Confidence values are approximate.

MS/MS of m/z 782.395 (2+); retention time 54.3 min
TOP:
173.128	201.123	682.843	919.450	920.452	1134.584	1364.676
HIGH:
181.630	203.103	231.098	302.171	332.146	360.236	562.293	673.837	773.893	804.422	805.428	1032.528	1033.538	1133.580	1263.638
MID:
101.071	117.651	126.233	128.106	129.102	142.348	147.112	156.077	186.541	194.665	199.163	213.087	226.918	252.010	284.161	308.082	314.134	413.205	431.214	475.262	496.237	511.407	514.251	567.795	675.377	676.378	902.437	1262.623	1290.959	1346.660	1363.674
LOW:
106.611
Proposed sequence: TVTETIDEISDGRK (0.99)
Cleavages seen: 11 of 13; Precursor neutral mass: 1562.775 Da
Labelled peaks:
mz,ion
147.112,y1
360.236,y3
475.262,y4
562.293,y5
675.377,y6
804.422,y7
919.450,y8
1032.528,y9
1133.580,y10
1262.623,y11
1363.674,y12
201.123,b2
302.171,b3
431.214,b4
129.102,y1-18
284.161,b3-18
413.205,b4-18
514.251,b5-18
173.128,a2
203.103,int TE-28
213.087,int TE-18
231.098,int TE
314.134,int TET-18
332.146,int TET
920.452,y8 iso1

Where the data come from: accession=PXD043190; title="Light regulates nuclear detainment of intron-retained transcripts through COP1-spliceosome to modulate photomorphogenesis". Sample origin: Arabidopsis thaliana. Conditions of this sample: genotype: DCS1 overexpression (YFP tag); treatment: immunoprecipitation bait DCS1 (YFP tag). Proteolysis: trypsin. Recorded with HCD fragmentation (instrument: Orbitrap Fusion).